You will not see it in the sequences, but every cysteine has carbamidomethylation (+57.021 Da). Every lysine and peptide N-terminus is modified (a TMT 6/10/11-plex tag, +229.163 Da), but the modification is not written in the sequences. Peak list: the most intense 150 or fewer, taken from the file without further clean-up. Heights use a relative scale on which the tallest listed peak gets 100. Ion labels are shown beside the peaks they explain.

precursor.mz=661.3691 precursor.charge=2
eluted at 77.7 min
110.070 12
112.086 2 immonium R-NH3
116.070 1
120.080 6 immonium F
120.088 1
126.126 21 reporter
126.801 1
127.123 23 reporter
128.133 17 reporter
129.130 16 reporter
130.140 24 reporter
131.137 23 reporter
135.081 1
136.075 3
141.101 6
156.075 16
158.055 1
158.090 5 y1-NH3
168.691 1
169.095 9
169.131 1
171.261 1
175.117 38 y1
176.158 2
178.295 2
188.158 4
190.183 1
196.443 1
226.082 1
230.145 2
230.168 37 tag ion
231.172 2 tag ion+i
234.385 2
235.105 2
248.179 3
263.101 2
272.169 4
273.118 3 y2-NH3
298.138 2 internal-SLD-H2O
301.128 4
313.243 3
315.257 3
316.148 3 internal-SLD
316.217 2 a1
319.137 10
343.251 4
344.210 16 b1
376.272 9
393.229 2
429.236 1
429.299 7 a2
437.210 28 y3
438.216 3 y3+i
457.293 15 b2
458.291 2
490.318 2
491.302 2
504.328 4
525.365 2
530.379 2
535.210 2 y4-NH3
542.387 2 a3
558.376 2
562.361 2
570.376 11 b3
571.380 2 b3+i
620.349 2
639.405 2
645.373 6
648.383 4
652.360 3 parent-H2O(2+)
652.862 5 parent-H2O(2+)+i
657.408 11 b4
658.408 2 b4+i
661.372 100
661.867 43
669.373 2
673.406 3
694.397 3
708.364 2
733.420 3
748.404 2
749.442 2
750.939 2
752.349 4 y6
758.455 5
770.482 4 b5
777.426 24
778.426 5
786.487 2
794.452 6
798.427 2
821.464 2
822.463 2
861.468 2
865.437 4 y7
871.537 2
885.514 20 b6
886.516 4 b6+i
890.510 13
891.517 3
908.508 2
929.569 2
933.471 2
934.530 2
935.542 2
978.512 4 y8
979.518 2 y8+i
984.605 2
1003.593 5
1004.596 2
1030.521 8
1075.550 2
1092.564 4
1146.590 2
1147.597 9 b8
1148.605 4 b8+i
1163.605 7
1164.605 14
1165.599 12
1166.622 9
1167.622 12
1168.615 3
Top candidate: NLLSLDFDR, 99%
Formula: C56[13C]4H97N14[15N]O18
Calculated mass: 1320.7241 Da
Precursor mass error: -0.3 ppm
Cleavages seen: 7 of 8
Residues whose order the peaks leave open: F7-D8

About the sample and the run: The study's record names Homo sapiens and Mus musculus. Proteins were subjected to digestion with trypsin. Peptide fragmentation: HCD.